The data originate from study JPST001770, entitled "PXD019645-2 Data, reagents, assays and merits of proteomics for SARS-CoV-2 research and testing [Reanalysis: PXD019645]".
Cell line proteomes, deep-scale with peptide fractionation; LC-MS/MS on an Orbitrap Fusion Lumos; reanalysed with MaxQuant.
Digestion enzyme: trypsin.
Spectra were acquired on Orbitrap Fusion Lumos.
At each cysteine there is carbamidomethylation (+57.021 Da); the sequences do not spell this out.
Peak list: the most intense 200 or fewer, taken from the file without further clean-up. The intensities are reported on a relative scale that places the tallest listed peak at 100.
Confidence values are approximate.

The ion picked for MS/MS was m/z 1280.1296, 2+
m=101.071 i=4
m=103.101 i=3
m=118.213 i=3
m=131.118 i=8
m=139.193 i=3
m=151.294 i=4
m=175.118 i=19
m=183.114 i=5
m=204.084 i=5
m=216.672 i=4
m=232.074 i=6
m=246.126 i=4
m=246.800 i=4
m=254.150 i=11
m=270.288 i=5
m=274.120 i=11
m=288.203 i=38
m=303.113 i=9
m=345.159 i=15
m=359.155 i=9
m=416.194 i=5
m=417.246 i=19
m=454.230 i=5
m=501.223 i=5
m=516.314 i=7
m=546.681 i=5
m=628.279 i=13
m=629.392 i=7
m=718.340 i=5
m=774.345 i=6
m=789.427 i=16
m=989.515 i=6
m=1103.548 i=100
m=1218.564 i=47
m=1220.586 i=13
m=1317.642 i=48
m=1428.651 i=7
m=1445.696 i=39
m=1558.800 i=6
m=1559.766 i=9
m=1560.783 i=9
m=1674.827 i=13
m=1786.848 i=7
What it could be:
* LCAATEQLNLQVDGGAECLVEIR (prob. 99%)
Mods: only the fixed ones | Theoretical neutral mass: 2558.2469 Da | Precursor mass error: -0.9 ppm | Share of listed intensity explained: 78% | Backbone bonds with an ion: 16 of 22 | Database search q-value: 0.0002 | Measured neutral mass: 2558.245 Da | Order taken from the database: L1-C2, T5-Q7, L8-N9, A16-E17
Identified fragments: {"101.071": "Q immonium", "175.118": "y1", "232.074": "int(CA)", "246.126": "a2", "274.120": "b2", "288.203": "y2", "303.113": "int(CAA)", "345.159": "b3", "359.155": "int(TEQ)", "416.194": "b4", "417.246": "y3", "516.314": "y4", "628.279": "b6-H2O", "629.392": "y5", "774.345": "b7", "789.427": "y6", "989.515": "y8", "1103.548": "y10", "1218.564": "y11", "1317.642": "y12", "1428.651": "y13-NH3", "1445.696": "y13", "1558.800": "y14"}